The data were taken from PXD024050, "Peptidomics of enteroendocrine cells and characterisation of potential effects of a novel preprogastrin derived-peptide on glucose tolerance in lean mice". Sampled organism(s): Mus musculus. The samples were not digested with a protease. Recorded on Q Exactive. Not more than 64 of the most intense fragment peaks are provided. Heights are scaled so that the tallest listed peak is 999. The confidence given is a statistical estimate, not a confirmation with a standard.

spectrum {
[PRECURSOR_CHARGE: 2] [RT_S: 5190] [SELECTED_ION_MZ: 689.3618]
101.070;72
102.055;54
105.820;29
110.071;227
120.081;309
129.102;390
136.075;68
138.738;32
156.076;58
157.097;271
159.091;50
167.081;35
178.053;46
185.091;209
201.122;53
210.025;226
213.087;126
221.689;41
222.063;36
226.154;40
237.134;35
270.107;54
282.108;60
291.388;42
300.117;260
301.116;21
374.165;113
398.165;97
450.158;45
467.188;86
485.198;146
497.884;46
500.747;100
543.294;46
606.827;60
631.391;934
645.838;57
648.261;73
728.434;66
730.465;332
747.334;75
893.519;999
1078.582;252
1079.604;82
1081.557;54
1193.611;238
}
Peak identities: 631.391: y5+, 730.465: y6+ +V, 893.519: y7+ +Y, 1193.611: y10+ +DGQ, 645.838: y11++ +P, 185.091: b2+ +SP, 300.117: b3+ +D, 485.198: b5+ +GQ, 648.261: b6+ +Y, 747.334: b7+ +V, 500.747: b9++ +PR, 606.827: b11++ +IV, 167.081: b2-H2O+, 282.108: b3-H2O+, 467.188: b5-H2O+, 157.097: a2+, 213.087: internal PD, 270.107: internal PDG, 301.116: internal DGQ, 398.165: internal PDGQ, 101.070: Imm-Q, 120.081: Imm-F, 136.075: Imm-Y
Candidate sequences: {"SPDGQYVPRIVF": 0.99}
Formula: C64H96N16O18
Monoisotopic mass: 1376.7089 Da
Precursor mass error: +0.1 ppm
Protein match: Anterior gradient protein 2 homolog (Agr2, O88312)
Precursor neutral mass: 1376.709 Da
Stretches of unproven order: G4-Q5, P8-R9, I10-V11